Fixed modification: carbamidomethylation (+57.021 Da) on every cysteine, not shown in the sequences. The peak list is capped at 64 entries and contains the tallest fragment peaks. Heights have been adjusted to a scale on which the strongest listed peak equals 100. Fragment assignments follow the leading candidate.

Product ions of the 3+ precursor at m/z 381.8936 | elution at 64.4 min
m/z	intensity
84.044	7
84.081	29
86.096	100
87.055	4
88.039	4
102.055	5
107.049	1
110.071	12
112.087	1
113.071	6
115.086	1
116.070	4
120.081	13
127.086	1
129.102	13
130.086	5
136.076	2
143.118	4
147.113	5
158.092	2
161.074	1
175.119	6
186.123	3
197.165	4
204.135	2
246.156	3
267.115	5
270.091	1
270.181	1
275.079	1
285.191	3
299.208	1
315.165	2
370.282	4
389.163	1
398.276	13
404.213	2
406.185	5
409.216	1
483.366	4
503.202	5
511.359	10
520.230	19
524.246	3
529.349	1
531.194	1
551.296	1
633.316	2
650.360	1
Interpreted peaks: imm K-NH3 (84.081), imm L/I (86.096), imm N (87.055), imm R-NH3 (112.087), y1-NH3 (158.092), y1 (175.119), b2 (186.123), y2 (246.156), int. GVI (270.181), int. NC (275.079), b3 (285.191), a4 (370.282), y3-NH3 (389.163), b4 (398.276), y3 (406.185), a5 (483.366), y4-NH3 (503.202), b5 (511.359), y4 (520.230), y5 (633.316)
Ranked matches:
1. KGVILINCAR (prob. 0.50)
2. KGVILLNCAR (prob. 0.50)
Observed mass: 1142.659 Da

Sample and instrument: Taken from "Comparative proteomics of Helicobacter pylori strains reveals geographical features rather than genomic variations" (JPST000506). The sample: organism: Helicobacter pylori. Enzyme: trypsin.